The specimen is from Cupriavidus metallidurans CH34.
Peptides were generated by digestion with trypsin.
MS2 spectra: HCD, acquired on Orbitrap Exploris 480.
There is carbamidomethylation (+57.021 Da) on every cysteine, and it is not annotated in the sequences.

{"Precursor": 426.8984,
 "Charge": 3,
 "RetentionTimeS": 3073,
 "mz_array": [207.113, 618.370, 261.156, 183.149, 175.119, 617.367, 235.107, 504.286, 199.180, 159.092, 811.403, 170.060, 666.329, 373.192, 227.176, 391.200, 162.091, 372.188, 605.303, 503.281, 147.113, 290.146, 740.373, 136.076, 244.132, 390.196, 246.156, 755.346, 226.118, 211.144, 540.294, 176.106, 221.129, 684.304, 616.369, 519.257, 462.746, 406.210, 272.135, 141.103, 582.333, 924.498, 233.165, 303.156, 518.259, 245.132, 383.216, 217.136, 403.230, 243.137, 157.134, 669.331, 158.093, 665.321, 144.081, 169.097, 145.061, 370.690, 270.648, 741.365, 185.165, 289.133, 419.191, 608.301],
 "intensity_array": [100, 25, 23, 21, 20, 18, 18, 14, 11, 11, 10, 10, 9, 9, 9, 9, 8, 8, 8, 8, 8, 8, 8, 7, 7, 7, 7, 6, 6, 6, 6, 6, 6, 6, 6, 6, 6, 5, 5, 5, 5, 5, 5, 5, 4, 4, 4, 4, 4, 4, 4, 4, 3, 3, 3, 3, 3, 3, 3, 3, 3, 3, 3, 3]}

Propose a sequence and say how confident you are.
GSPILAAEHIDR
Certainty: confident

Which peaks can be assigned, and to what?
175.12  y1
811.40  y7
290.15  y2
740.37  y6
540.29  y4
462.75  y8++
406.21  y7++
272.14  y2-H2O
924.50  y8
403.23  y3
669.33  y5
158.09  y1-NH3
145.06  b2
370.69  y6++
270.65  y4++

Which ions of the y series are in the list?
y1, y2, y3, y4, y5, y6, y7 and y8.

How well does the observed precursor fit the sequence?
Since the calculated m/z is 426.8982, the error works out to +0.4 ppm.